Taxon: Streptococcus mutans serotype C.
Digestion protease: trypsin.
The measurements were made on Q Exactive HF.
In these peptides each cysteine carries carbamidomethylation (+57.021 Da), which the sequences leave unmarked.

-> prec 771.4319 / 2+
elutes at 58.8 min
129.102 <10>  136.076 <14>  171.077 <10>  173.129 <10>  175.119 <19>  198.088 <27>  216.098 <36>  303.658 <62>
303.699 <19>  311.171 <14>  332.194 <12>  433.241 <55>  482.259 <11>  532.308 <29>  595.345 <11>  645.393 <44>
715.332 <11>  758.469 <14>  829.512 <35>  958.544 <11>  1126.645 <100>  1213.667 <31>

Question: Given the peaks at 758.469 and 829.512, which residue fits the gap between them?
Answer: A residue mass of 71.037, that of alanine (A), matches the observed gap of 71.043.

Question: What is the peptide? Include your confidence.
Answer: LSQSPAEAILVTGQK
Certainty: 99%

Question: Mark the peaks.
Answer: y1-H2O = 129.102; a2 = 173.129; int(SQ-H2O) = 198.088; int(SQ) = 216.098; b3-H2O = 311.171; y3 = 332.194; y4 = 433.241; int(PAEAI) = 482.259; y5 = 532.308; int(PAEAIL) = 595.345; y6 = 645.393; y7 = 758.469; y8 = 829.512; y9 = 958.544; y11 = 1126.645; y12 = 1213.667

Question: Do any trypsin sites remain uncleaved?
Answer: Zero.

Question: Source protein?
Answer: Aminopeptidase P family protein (IGS65_009205, A0AAX1K256), residues 12 to 26.

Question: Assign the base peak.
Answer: What appears at m/z 1126.645 is y11, namely the last 11 residues (PAEAILVTGQK), charge 1+.